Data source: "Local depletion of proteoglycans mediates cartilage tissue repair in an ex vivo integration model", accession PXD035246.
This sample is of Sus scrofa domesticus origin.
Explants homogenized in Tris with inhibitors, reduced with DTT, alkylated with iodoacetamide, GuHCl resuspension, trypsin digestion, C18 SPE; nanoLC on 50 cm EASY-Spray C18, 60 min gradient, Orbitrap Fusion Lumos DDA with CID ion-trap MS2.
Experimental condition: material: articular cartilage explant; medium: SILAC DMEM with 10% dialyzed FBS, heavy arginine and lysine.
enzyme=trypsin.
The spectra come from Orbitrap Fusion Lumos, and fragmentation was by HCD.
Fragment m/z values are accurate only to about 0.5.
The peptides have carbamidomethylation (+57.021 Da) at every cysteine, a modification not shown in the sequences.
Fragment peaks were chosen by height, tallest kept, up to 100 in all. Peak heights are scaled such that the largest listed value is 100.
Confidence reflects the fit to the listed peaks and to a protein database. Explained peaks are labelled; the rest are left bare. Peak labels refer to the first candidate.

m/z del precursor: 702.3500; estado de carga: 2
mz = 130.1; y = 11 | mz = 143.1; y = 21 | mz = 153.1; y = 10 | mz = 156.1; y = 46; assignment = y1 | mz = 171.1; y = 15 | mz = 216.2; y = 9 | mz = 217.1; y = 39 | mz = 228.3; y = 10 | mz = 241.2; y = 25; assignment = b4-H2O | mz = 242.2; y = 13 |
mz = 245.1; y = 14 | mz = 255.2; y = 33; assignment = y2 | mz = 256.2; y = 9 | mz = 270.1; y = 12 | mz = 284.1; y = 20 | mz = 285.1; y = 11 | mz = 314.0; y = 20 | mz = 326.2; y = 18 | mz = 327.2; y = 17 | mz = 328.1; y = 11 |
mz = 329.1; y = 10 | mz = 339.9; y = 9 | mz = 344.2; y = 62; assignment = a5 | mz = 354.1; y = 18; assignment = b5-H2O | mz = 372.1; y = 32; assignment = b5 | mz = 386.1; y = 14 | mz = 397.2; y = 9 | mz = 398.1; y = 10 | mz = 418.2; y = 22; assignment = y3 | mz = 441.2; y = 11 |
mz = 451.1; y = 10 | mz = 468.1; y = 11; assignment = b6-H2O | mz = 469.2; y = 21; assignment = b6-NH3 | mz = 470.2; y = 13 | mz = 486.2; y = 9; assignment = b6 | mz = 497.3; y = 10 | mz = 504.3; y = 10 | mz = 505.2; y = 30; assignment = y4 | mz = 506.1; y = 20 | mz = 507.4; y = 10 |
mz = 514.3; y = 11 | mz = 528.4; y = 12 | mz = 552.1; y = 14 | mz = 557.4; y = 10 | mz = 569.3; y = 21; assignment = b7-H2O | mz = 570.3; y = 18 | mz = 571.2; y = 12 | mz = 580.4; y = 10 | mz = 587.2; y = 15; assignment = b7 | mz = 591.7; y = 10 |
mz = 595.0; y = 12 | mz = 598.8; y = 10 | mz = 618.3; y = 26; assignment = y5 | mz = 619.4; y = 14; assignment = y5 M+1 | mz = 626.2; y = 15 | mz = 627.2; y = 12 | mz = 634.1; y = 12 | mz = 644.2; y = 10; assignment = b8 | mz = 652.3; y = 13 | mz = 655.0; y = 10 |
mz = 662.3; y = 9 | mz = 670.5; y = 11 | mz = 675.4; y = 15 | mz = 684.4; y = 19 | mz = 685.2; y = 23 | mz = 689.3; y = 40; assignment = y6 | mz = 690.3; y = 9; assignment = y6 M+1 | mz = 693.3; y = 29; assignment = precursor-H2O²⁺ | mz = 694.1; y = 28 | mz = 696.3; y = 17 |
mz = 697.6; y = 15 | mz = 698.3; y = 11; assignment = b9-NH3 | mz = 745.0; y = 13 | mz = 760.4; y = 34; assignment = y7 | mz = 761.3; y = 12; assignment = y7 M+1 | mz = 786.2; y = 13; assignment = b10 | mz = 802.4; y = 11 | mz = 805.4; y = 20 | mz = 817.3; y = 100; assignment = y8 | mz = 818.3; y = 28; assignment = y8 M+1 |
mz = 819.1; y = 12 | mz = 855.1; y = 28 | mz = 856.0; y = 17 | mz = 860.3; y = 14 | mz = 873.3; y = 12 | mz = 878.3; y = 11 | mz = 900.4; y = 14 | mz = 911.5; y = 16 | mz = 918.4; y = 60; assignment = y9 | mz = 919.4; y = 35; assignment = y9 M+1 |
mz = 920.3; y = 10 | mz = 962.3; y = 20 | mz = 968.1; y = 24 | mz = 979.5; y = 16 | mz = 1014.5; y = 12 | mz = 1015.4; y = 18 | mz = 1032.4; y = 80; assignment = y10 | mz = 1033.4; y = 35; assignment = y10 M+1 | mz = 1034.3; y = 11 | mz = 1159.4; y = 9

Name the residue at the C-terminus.
Histidine, symbol H.

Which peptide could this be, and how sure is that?
GGSGLNTGAALSYVH, 99%

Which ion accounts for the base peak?
The peak at m/z 817.3 belongs to y8, i.e. the last 8 residues (GAALSYVH), charge 1+.

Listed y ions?
y1, y2, y3, y4, y5, y6, y7, y8, y9 and y10.

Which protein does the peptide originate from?
Collagen alpha-3(VI) chain (COL6A3, A0A8D0XST9), residues 712 to 726 (not unique: other genes encoding it, 49).

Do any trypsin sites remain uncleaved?
Zero missed sites.